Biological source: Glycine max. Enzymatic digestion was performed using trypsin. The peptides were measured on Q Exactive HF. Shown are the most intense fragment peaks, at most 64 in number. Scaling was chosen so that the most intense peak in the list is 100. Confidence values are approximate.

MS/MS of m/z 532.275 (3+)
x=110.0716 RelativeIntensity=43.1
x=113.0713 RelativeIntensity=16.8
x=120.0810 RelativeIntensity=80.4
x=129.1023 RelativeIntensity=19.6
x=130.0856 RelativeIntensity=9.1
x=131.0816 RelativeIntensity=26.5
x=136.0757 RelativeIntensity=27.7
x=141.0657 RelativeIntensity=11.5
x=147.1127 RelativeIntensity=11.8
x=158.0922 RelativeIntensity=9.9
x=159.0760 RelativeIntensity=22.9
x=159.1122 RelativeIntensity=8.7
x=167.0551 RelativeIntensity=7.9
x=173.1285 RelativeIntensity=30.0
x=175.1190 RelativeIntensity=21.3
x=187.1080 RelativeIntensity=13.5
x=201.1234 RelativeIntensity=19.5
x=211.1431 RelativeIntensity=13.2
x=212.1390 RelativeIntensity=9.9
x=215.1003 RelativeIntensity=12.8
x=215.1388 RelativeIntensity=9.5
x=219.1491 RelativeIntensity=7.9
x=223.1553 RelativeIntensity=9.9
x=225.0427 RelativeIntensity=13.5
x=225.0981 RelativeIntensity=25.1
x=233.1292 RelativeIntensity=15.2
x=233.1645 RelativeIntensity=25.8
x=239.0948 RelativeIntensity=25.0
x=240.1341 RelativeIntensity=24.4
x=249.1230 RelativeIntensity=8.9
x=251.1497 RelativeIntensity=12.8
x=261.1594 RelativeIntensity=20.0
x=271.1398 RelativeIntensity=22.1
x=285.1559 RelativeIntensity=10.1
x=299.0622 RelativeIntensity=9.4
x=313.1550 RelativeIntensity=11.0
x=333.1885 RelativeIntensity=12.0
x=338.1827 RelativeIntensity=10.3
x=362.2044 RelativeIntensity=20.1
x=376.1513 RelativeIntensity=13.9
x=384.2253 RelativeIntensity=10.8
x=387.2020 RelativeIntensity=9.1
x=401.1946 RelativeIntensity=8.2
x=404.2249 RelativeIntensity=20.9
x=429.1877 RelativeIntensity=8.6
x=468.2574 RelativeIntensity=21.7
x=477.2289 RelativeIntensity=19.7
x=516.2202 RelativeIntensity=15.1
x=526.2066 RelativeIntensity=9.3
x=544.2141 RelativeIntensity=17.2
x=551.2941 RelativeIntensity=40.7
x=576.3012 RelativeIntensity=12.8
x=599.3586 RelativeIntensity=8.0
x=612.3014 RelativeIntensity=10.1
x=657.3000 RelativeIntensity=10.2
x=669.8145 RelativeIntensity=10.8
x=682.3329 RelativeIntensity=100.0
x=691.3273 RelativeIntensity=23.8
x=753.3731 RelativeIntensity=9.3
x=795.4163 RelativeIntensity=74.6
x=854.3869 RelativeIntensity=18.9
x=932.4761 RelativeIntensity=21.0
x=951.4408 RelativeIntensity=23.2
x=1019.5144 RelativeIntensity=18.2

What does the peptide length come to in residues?
Number of residues: 14.

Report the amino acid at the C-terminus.
Lysine, symbol K.

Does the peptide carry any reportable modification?
No reportable modification.

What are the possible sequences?
LFVGNLPYDVDSQK, secure

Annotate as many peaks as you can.
120.0810: Imm-F, 129.1023: y1-H2O, 130.0856: y1-NH3, 136.0757: Imm-Y, 147.1127: y1, 233.1645: a2, 261.1594: b2, 271.1398: VGN internal, 285.1559: GNL internal, 362.2044: y3, 376.1513: PYD internal, 384.2253: VGNL internal, 477.2289: y4, 576.3012: y5, 691.3273: y6, 854.3869: y7, 951.4408: y8, 1019.5144: b9
Likely co-fragmented peptide: GTVDGFSHIMFATGR/3 at m/z 532.59, with 159.0760: b2, 175.1190: y1, 333.1885: y3, 404.2249: y4, 551.2941: y5, 682.3329: y6, 795.4163: y7, 932.4761: y8